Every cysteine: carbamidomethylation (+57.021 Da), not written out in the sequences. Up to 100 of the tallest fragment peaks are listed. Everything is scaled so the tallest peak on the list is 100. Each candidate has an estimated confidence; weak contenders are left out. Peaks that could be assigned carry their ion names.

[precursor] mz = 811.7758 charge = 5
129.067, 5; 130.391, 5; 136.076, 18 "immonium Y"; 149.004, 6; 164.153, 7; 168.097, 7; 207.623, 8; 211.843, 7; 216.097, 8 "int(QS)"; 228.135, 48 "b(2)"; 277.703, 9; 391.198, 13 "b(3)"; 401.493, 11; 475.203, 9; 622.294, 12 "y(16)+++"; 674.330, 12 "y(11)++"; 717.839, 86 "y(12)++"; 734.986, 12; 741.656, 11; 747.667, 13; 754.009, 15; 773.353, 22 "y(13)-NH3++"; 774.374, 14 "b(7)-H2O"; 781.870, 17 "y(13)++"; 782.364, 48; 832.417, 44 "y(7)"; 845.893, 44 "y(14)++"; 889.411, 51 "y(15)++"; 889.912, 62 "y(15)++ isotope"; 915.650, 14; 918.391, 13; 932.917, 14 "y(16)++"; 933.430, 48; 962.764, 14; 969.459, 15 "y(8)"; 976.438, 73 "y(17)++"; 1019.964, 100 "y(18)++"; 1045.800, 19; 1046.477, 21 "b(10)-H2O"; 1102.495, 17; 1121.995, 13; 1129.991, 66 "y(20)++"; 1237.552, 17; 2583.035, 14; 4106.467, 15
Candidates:
1. LNYQSSVQGSSQSQSTLGYSSSSQQSSQYHPSHQAHR with an M+1 precursor (prob. 90%)
PTMs: none | Share of listed intensity explained: 68% | Cleavages seen: 13 of 36 | Organism: Homo sapiens | Precursor neutral mass: 4053.843 Da (M+1 peak) | Order not fixed by the main ion series: L1-N2, Q4-L17, G18-Y19, S27-Y29, P31-R37

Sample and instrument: Sample from Homo sapiens. The sample was digested using trypsin. Dissociation method: HCD.